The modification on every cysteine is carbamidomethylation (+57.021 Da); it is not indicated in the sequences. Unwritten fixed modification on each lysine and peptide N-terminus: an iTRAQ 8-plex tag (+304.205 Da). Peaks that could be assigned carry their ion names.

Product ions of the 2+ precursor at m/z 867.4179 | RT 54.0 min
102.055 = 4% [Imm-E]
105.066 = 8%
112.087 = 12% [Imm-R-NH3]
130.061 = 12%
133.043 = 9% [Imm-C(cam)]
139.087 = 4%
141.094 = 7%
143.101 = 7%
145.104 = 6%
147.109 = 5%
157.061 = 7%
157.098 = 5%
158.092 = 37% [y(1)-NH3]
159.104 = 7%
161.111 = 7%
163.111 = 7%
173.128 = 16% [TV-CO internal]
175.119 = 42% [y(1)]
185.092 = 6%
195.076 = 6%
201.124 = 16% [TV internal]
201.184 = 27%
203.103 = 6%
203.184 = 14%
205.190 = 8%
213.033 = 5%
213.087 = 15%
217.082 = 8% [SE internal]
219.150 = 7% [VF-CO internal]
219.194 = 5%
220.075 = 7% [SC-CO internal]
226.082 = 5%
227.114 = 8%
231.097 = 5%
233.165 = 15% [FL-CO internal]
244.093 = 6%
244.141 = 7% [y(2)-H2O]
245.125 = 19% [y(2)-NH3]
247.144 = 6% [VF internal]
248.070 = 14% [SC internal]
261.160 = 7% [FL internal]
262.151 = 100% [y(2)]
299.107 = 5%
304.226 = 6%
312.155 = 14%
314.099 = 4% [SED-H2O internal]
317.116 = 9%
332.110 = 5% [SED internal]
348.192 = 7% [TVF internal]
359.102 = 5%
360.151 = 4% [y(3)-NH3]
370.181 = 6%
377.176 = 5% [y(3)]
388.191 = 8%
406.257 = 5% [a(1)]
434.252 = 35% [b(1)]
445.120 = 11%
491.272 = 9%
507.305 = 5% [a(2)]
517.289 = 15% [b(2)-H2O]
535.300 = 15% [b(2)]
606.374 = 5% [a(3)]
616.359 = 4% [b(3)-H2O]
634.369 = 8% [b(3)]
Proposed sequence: ETVFLSCSEDSR [firm]
PTMs: only the fixed ones
Elemental formula: C65[13C]7H116N19[15N]O27S
Theoretical neutral mass: 1732.8245 Da
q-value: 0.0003
Source protein: Methylosome protein WDR77 (Wdr77, Q4QR85)
Position in protein: 180-191
Residues the ladder does not order: F4-E9

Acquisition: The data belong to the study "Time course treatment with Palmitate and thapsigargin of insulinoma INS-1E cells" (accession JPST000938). Organism: Rattus rattus. The sample: material: INS-1E insulinoma cells; strain: INS-1E. enzyme=trypsin. Precursors were fragmented using HCD; instrument: LTQ Orbitrap Velos.